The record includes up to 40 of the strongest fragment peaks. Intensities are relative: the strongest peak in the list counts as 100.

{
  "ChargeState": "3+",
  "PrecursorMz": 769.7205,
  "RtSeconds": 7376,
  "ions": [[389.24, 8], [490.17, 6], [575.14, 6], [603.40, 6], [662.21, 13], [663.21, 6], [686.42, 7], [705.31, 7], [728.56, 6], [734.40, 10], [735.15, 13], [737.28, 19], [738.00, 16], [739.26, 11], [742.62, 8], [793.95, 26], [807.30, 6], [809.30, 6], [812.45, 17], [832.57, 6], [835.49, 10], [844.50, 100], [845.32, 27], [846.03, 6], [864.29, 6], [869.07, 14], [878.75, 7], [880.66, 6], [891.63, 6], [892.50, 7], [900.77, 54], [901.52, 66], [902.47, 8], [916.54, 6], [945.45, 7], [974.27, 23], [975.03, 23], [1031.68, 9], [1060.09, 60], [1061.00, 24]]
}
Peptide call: STGNFLTLTQAIDK[Label:13C(6)15N(2)]FSADGM[Oxidation]R[Label:13C(6)15N(4)]
Assignment confidence: very high, 99%
Runners-up: nothing close
Mods: a heavy SILAC label on K14, oxidation on M20 and a heavy SILAC label on R21
Error: +2.8 ppm
Explained intensity: 52%
Backbone bonds with an ion: 12 of 20
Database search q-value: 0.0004
Protein: Leucine--tRNA ligase, cytoplasmic (LARS1, Q9P2J5)
Position in protein: 720-740
Species: Homo sapiens
Order taken from the database: S1-T2, T9-D13, A17-D18, G19-R21
Peaks accounted for: y(3) at 389.24 | y(5) at 575.14 | y(6) at 662.21 | y(7) at 809.30 | y(8) at 945.45 | y(13)^2+ at 737.28 | y(14)^2+ at 793.95 | y(15)^2+ at 844.50 | y(16)^2+ at 900.77 | y(17)^2+ at 974.27 | y(18)^2+ at 1031.68 | y(19)^2+ at 1060.09 | y(15)-H2O^2+ at 835.49 | b(5)-NH3 at 490.17 | y(6) iso1 at 663.21

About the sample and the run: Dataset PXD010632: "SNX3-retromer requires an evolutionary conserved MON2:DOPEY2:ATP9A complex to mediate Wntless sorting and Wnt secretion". The sample derives from Homo sapiens. Conditions of this sample: strain: RPE-1; material: cell lysate; extract: GFP nanotrap immunoprecipitation; silac channels: GFP (light), GFP-SNX3 (medium), GFP-SNX12 (heavy). The protein sample was treated with trypsin for digestion. MS/MS on LTQ Orbitrap Velos, fragmentation by CID. Low-resolution MS/MS; allow 0.5 m/z on fragment masses.